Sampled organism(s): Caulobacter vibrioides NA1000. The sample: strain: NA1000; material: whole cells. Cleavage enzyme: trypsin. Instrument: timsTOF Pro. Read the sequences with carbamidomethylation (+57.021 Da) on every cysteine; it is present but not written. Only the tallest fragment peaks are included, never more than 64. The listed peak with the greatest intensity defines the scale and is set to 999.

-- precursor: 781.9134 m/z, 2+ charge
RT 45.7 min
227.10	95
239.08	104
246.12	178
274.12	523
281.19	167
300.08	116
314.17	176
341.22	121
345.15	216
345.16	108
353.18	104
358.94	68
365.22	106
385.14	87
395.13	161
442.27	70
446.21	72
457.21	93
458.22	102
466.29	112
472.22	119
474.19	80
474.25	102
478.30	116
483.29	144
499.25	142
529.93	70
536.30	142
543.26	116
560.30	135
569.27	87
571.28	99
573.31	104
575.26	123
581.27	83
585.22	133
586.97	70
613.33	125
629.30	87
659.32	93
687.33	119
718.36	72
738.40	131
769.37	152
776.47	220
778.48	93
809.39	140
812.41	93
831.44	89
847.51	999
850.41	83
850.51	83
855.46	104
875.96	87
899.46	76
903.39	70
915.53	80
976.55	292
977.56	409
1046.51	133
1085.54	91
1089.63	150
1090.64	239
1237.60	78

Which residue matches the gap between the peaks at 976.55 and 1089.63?
The interval measures 113.08 and matches leucine or isoleucine (L/I), residue mass 113.08.

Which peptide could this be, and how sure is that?
SWAELEAANLLAFK - 99%

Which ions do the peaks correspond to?
y8 at 847.51, b2 at 274.12, y9 at 976.55, y7 at 776.47, a2 at 246.12, y10 at 1089.63, y13++ at 738.40, NLL internal at 341.22, y4 at 478.30, b3 at 345.16, y3 at 365.22, b10 at 1085.54, b5-H2O at 569.27

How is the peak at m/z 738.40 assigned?
Identity of m/z 738.40: y13++ - the last 13 residues (WAELEAANLLAFK), charge 2+.

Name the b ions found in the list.
b2, b3 and b10.

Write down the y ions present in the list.
y3, y4, y7, y8, y9, y10 and y13.